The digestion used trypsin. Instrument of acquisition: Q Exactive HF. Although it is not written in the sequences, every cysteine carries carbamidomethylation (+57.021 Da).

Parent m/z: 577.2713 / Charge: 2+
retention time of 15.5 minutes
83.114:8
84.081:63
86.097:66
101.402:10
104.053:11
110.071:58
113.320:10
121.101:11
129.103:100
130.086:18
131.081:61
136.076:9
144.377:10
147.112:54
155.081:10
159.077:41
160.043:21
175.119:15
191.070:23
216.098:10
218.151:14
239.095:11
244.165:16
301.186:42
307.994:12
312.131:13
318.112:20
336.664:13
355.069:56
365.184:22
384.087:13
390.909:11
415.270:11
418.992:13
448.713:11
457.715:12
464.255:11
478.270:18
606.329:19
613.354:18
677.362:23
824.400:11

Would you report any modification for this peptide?
Yes, as follows: oxidation on M5 and oxidation on M9.

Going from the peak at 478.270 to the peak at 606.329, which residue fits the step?
The spacing comes out at 128.059. That corresponds to glutamine (Q), residue mass 128.059.

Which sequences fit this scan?
SAGNM[+15.9949]AQLM[+15.9949]AK, secure

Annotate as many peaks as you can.
y1-H2O (129.103); Imm-L/I (86.097); Imm-K-NH3 (84.081); a2 (131.081); y1 (147.112); y3-CH4SO (301.186); b2 (159.077); y6 (677.362); y3 (365.184); y5 (606.329); y4 (478.270); y1-NH3 (130.086); y2 (218.151); b4-H2O (312.131); Imm-M (104.053); y7 (824.400); b3 (216.098)

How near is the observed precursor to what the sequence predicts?
Calculated m/z: 577.2706; error: +1.1 ppm.

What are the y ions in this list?
y1, y2, y3, y4, y5, y6 and y7.

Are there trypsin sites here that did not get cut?
Zero missed sites.